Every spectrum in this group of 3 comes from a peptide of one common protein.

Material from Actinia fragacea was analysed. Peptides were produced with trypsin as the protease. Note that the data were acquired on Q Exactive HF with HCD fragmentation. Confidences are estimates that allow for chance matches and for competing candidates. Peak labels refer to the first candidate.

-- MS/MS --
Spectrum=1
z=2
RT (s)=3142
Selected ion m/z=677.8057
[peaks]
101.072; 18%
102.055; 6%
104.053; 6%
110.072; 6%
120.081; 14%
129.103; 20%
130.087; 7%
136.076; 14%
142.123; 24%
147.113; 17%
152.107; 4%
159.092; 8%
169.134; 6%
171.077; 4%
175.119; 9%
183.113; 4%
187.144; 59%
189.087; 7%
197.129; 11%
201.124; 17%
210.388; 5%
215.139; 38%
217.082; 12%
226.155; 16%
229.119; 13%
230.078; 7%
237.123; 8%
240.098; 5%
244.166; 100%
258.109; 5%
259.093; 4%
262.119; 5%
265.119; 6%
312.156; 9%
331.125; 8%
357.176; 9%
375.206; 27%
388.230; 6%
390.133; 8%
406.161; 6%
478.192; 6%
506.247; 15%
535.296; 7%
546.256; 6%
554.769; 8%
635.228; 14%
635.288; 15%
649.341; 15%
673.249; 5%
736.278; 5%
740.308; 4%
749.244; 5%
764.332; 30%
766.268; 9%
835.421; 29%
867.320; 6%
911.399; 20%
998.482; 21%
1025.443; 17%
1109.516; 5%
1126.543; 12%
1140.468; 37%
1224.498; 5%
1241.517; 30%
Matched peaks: 147.113 is y1 +K, 244.166 is y2 +P, 375.206 is y3 +M, 506.247 is y4 +M, 635.288 is y5 +E, 764.332 is y6 +E, 911.399 is y7 +F, 1025.443 is y8 +N, 1140.468 is y9 +D, 1241.517 is y10 +T, 215.139 is b2 +IT, 129.103 is y1-H2O, 130.087 is y1-NH3, 226.155 is y2-H2O, 1224.498 is y10-NH3, 197.129 is b2-H2O, 312.156 is b3-H2O, 187.144 is a2, 189.087 is internal TD-CO, 217.082 is internal TD, 230.078 is internal DN, 259.093 is internal EE, 262.119 is internal NF, 331.125 is internal TDN, 390.133 is internal EEM, 406.161 is internal FEE, 478.192 is internal TDNF, 102.055 is immonium E, 104.053 is immonium M, 120.081 is immonium F
First choice: ITDNFEEMMPK [almost certain]

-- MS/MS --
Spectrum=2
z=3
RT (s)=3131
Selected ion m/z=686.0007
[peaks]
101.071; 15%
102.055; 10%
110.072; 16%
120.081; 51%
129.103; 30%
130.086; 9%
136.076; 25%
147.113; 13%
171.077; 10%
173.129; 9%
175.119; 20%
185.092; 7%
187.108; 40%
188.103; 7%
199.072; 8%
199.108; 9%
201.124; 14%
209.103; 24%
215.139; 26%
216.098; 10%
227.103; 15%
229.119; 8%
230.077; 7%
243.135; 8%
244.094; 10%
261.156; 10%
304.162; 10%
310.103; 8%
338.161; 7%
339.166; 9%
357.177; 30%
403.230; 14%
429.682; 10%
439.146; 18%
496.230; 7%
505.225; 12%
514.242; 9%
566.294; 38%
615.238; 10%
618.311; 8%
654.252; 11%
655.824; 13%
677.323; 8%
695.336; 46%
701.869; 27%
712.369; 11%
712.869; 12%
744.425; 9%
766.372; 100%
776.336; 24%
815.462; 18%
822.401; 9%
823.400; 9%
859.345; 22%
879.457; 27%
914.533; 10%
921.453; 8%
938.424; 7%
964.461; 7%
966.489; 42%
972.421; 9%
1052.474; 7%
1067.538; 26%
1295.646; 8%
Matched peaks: 175.119 is y1 +R, 304.162 is y2 +E, 403.230 is y3 +V, 566.294 is y4 +Y, 695.336 is y5 +E, 766.372 is y6 +A, 879.457 is y7 +L, 966.489 is y8 +S, 1067.538 is y9 +T, 1295.646 is y11 +DL, 712.369 is y12(2+) +K, 964.461 is y17(2+), 216.098 is b2 +QS, 677.323 is y5-H2O, 339.166 is y5-H2O(2+), 199.072 is b2-NH3, 615.238 is b6-H2O, 859.345 is b8-NH3, 429.682 is b8-H2O(2+), 972.421 is b9-NH3, 101.071 is a1, 188.103 is a2, 173.129 is internal SL-CO, 201.124 is internal SL, 215.139 is internal LT, 229.119 is internal DL, 102.055 is immonium E, 136.076 is immonium Y, 712.869 is y12(2+) 13C
First choice: QSSNSEKDLTSLAEYVER [almost certain]

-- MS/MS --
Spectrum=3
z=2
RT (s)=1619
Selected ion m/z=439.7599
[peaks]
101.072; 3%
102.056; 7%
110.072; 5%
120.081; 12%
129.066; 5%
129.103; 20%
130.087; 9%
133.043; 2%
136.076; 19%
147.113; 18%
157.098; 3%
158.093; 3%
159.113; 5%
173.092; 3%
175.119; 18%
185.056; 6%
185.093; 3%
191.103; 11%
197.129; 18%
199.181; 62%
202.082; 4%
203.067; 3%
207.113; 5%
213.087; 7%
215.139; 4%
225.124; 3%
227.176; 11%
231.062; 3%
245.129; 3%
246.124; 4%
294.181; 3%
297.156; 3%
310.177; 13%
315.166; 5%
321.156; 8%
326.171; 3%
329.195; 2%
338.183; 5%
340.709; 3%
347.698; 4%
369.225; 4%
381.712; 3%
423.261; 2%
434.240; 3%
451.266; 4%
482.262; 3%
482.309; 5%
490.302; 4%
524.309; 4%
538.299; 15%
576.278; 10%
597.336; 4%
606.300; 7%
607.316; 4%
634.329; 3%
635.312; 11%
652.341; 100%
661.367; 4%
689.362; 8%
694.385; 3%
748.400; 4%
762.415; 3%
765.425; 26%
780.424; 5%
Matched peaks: 175.119 is y1 +R, 338.183 is y2 +Y, 451.266 is y3 +L, 538.299 is y4 +S, 652.341 is y5 +N, 765.425 is y6 +I, 227.176 is b2 +II, 158.093 is y1-NH3, 321.156 is y2-NH3, 434.240 is y3-NH3, 634.329 is y5-H2O, 635.312 is y5-NH3, 748.400 is y6-NH3, 524.309 is b5-NH3, 199.181 is a2, 202.082 is internal NS, 297.156 is internal INS-H2O, 315.166 is internal INS, 136.076 is immonium Y
First choice: IINSLYR [almost certain]

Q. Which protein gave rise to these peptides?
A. Endoplasmin-like (LOC116304863, A0A6P8IX34, Actinia tenebrosa).

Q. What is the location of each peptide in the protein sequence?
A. IINSLYR (96-102), ITDNFEEMMPK (454-464), QSSNSEKDLTSLAEYVER (549-566).

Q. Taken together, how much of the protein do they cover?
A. 4%, that is 36 of 859 residues.